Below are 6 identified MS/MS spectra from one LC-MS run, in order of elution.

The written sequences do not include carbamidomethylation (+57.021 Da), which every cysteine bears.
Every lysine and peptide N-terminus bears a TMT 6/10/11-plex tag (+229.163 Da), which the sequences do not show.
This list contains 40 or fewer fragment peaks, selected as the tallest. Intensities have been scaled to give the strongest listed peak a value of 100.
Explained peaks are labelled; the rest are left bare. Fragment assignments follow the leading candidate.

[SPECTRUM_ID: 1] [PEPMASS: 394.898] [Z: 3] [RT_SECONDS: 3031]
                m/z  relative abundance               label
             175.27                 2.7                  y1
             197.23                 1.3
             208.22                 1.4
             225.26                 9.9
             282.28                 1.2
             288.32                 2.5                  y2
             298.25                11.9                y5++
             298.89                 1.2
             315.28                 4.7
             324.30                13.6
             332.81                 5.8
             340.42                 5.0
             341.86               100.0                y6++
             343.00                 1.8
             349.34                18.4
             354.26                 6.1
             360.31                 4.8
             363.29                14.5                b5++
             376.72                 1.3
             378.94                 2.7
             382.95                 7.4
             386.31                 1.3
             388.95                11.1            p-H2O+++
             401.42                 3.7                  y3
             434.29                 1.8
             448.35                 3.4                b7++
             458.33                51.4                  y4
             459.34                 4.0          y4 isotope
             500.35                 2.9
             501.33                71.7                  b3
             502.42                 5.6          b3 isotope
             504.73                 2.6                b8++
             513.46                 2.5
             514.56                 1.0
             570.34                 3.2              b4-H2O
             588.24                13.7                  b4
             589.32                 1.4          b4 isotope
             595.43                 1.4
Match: GVDSHGIIR [confident]
Explained intensity: 76%
Residues the ladder does not order: G1-D3

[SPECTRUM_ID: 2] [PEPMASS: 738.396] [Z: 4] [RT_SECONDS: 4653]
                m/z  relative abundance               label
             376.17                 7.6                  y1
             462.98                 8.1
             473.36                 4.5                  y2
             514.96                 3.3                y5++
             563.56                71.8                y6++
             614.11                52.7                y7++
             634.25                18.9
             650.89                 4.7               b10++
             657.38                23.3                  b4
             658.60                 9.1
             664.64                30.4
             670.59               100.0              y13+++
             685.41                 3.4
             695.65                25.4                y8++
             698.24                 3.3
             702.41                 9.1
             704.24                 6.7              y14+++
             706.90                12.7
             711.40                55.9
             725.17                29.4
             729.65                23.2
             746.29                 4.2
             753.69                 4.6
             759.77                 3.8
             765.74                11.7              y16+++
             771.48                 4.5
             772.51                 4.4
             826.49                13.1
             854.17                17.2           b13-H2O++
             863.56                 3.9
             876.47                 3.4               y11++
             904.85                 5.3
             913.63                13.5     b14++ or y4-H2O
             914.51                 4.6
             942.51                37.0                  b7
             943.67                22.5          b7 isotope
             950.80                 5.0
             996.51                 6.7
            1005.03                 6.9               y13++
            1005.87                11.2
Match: QPTTPSTPCTCTYTPPTKPK [confident]
Explained intensity: 60%
Residues the ladder does not order: Q1-T4, P5-S6, P8-C9, C11-T12, P16-K18

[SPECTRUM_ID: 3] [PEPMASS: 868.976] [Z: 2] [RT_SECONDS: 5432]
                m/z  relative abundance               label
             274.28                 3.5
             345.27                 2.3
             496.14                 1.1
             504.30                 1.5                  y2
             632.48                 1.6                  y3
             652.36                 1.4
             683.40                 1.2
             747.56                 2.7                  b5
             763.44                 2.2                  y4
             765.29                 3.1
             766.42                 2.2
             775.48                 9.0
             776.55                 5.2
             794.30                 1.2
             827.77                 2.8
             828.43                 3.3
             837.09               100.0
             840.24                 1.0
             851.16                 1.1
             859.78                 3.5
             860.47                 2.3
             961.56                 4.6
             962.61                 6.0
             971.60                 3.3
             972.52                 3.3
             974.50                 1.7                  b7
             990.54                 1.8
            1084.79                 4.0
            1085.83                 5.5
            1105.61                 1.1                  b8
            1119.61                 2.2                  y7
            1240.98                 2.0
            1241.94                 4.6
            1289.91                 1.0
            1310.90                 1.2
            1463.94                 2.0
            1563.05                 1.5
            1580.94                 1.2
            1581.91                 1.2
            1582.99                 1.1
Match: AM(ox)GIEQVMQQK [fairly confident]
Explained intensity: 6%
Residues the ladder does not order: A1-I4, Q6-V7, Q10-K11

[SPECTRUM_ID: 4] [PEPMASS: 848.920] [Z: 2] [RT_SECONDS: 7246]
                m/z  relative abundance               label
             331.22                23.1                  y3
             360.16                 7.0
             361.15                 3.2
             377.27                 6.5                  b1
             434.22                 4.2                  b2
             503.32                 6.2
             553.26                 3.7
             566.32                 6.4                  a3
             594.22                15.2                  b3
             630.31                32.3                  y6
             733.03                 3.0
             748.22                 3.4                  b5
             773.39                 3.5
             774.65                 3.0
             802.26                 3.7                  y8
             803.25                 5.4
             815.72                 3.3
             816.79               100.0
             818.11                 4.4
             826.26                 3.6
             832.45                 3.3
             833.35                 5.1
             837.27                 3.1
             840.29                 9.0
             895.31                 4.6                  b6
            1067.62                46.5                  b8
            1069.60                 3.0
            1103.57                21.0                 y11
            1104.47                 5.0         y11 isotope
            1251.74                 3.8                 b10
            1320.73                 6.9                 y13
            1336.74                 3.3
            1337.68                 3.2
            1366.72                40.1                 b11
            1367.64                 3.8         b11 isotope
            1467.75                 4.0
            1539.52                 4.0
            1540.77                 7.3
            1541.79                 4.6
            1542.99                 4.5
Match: FGCPGFGDLADVGR [confident]
Explained intensity: 53%
Residues the ladder does not order: P4-G5, G7-D8, L9-A10, V12-R14

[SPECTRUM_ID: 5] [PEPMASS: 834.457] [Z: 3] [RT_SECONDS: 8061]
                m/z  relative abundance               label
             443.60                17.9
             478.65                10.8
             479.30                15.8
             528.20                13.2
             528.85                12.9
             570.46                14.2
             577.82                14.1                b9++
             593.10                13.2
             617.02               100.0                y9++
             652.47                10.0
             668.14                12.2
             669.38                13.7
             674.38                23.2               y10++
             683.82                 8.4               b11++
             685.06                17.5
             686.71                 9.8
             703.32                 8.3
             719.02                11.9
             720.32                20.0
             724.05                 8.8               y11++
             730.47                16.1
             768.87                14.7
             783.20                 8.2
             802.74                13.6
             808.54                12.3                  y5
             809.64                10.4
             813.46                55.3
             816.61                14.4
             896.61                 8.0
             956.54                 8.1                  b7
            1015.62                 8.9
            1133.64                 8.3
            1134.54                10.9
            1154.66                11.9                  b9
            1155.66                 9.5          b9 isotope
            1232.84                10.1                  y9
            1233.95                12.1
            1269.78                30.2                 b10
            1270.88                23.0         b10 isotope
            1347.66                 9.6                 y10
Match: EVEALNAVVDPPETPFTSK [fairly confident]
Explained intensity: 41%
Residues the ladder does not order: E1-A7, P12-T14, P15-K19

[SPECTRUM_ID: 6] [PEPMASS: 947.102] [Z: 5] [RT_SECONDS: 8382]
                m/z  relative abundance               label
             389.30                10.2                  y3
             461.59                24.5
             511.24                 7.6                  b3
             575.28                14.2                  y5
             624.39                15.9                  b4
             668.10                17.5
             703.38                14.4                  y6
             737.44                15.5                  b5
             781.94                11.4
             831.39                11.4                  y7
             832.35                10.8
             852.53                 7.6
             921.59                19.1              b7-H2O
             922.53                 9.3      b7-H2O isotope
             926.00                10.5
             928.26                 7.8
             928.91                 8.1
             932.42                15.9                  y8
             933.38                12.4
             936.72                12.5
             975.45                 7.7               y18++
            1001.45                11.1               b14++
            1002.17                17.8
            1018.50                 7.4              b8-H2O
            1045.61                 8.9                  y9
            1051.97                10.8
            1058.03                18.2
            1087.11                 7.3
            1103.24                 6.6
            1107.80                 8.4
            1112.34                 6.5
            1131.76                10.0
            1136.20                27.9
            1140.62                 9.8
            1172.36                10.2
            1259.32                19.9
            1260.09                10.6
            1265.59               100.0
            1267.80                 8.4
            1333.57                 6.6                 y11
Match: APILITTPM(ox)VQSM(ox)KPGSVIVDLASETGGNCQLTQQGETIR [fairly confident]
Explained intensity: 31%
Residues the ladder does not order: A1-I3, T6-K14, P15-L22, A23-N29, C30-Q31, G36-E37, T38-R40

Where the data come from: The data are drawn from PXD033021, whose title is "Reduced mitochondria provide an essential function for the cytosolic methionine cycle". Sample from Paratrimastix pyriformis. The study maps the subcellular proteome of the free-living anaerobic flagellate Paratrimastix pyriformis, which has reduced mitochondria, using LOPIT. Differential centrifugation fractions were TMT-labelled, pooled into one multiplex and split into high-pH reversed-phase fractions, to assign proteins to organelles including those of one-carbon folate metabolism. Experimental condition: material: cells; tmt channels: differential centrifugation subcellular fractions (LOPIT). enzyme=trypsin. Instrument: Orbitrap Fusion; fragmentation: CID. Fragment m/z values are accurate only to about 0.5.